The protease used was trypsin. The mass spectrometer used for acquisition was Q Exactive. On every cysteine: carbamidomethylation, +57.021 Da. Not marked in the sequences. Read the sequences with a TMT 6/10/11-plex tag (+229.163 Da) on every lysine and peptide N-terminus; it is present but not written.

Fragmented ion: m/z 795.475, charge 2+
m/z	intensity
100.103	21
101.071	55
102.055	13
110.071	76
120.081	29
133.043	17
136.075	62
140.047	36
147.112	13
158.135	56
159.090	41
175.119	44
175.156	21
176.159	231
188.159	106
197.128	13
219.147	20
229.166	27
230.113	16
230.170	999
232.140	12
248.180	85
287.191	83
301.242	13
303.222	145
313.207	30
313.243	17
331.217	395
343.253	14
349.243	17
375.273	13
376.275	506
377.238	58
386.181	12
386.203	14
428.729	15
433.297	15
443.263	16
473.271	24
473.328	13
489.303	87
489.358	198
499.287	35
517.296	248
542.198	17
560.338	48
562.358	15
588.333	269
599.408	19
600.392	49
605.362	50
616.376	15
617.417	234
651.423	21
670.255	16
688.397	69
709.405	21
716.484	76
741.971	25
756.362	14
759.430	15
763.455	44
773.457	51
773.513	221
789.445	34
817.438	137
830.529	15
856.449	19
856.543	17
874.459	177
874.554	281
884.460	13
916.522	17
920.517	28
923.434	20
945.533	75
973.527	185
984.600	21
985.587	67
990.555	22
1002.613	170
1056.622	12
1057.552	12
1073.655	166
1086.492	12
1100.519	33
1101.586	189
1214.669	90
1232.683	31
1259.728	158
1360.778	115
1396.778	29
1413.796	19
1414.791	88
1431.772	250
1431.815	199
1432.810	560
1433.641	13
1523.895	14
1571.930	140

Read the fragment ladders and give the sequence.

The precursor's neutral mass is 1588.935 Da, given m/z 795.475 and charge 2+.

y series, reading in from the C-terminus, initial value water plus a proton (19.018):
y1 376.275: +357.257 = K(+229.16)
y2 489.358: +113.083 = L/I
y3 617.417: +128.059 = Q
y4 716.484: +99.067 = V
y5 773.513: +57.029 = G
y6 874.554: +101.041 = T
y7 1002.613: +128.059 = Q
y8 1073.655: +71.042 = A
y9 1259.728: +186.073 = W
Delta (MH+ - last y): 330.21 = T with the terminal +229.16

b ions, from the N-terminus, starting at a proton (1.007):
b1 331.217: +330.210 = T with the terminal +229.16
b2 517.296: +186.079 = W
b3 588.333: +71.037 = A
b5 817.438: +229.105 = a gap that fits Q + T (order open)
b6 874.459: +57.021 = G
b7 973.527: +99.068 = V
b8 1101.586: +128.059 = Q
b9 1214.669: +113.083 = L/I
Mass difference, last b ion to MH+ minus H2O: 357.26 = K(+229.16)

The assignment is TWAQTGVQLK, and calculation gives its mass as 1588.934 Da. The steps do not tell L from I, so the letters chosen there are not shown by the ladders.

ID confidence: high, 99%
Annotated peaks:
  230.170 cleaved tag
  376.275 y1
  331.217 b1
  874.554 y6
  588.333 b3
  517.296 b2
  617.417 y3
  773.513 y5
  489.358 y2
  1101.586 b8
  973.527 b7
  874.459 b6
  1002.613 y7
  1073.655 y8
  1259.728 y9
  303.222 a1
  817.438 b5
  1214.669 b9
  489.303 a2
  716.484 y4
  945.533 a7
  985.587 y7-NH3
  101.071 imm Q
  600.392 y3-NH3
  560.338 a3
  159.090 imm W
  499.287 b2-H2O
  789.445 a5
  984.600 y7-H2O
  856.449 b6-H2O
  599.408 y3-H2O
  856.543 y6-H2O
  230.113 int QT
  386.203 int QTGV
  386.181 int WAQ
  1056.622 y8-NH3